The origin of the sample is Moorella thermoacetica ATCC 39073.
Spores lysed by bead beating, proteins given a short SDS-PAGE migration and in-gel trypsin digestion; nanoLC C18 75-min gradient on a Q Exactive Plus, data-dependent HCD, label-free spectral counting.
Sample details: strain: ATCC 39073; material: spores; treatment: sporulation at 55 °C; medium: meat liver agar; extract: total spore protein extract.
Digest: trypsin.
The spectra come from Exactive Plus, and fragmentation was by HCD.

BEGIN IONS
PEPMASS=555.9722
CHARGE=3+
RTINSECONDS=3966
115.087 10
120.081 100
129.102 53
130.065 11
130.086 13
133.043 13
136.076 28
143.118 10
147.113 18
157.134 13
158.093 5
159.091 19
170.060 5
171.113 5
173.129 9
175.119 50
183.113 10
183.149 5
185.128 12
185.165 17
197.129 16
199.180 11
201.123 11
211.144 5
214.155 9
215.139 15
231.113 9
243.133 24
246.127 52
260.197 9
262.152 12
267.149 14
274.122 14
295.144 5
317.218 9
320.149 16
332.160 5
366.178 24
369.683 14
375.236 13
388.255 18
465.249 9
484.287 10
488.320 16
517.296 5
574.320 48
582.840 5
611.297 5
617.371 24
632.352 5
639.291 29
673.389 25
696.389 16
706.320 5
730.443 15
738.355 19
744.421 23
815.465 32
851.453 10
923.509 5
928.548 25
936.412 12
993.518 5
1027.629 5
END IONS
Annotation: 129.102: y1-H2O, 246.127: a2, 574.320: y6, 815.465: y9, 639.291: b5, 928.548: y10, 673.389: y7, 366.178: VEH internal, 744.421: y8, 738.355: b6, 147.113: y1, 388.255: y4, 320.149: b5 2+, 274.122: b2, 369.683: b6 2+, 130.086: y1-NH3, 133.043: a1, 260.197: y2, 317.218: y3, 465.249: VEHV internal, 611.297: a5, 993.518: b9, 582.840: y12 2+, 517.296: y5
Top hit: C[Carbamidomethyl]LVEHVLAAVGEAGIK
Probability correct: 99%
Molecular formula: C73H124N20O22S | Monoisotopic mass: 1664.8920 Da | Precursor error: +1.7 ppm | Bonds covered: 13 of 15 | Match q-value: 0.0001 | Measured neutral mass: 1664.895 Da | Residues whose order the peaks leave open: C1-L2, V3-E4